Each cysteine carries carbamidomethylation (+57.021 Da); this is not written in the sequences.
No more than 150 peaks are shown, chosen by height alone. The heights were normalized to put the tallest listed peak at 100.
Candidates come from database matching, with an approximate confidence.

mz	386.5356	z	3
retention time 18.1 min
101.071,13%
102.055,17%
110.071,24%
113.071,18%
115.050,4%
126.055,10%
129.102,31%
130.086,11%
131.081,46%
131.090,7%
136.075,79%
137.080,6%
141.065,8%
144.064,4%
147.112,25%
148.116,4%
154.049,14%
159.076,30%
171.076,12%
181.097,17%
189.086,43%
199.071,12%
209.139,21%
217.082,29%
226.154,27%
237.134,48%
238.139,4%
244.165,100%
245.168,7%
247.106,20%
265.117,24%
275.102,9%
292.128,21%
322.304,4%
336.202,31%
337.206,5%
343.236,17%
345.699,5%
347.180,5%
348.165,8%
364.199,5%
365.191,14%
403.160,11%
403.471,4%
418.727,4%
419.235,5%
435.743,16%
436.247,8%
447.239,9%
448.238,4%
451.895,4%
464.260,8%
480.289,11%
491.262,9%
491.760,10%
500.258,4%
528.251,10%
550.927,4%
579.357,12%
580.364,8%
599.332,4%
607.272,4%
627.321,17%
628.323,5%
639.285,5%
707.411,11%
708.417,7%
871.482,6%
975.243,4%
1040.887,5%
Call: ASEYQVHVPK
Chance of being right: 0.99
Modified residues: none | Elemental formula: C52H80N14O16 | Precursor error: -2.3 ppm | Explained intensity: 76% | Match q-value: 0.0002 | Protein match: Thyroxine-binding globulin (LOC106580072, A0A1S3NL72) | Protein positions: 323-332 | Measured neutral mass: 1156.585 Da | Residues the ladder does not order: A1-S2
Ion assignments: y(2) = 244.165; Y immonium = 136.075; VH internal = 237.134; a(2) = 131.081; SE-CO internal = 189.086; y(1)-H2O = 129.102; VHV internal = 336.202; b(2) = 159.076; SE internal = 217.082; y(2)-H2O = 226.154; y(1) = 147.112; H immonium = 110.071; VH-CO internal = 209.139; YQ internal = 292.128; y(3) = 343.236; E immonium = 102.055; y(7)++ = 435.743; QVH internal = 365.191; Q immonium = 101.071; y(5) = 579.357; SE-H2O internal = 199.071; y(1)-NH3 = 130.086; y(6) = 707.411; y(4) = 480.289; y(8)-NH3++ = 491.760; YQVH internal = 528.251; y(8)-H2O++ = 491.262; QVHV internal = 464.260; b(2)-H2O = 141.065; y(5) M+1 = 580.364; y(7)++ M+1 = 436.247; y(2) M+1 = 245.168; y(6) M+1 = 708.417; Y immonium M+1 = 137.080; VHV internal M+1 = 337.206; y(6)-NH3++ = 345.699; y(8)++ = 500.258; y(1) M+1 = 148.116; VH internal M+1 = 238.139

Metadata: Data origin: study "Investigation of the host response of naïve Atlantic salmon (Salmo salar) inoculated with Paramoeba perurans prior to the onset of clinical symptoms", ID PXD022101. Sample from Salmo salar. Conditions of this sample: material: blood serum. The protease used was trypsin. The measurements used Q Exactive as the mass spectrometer and HCD for fragmentation.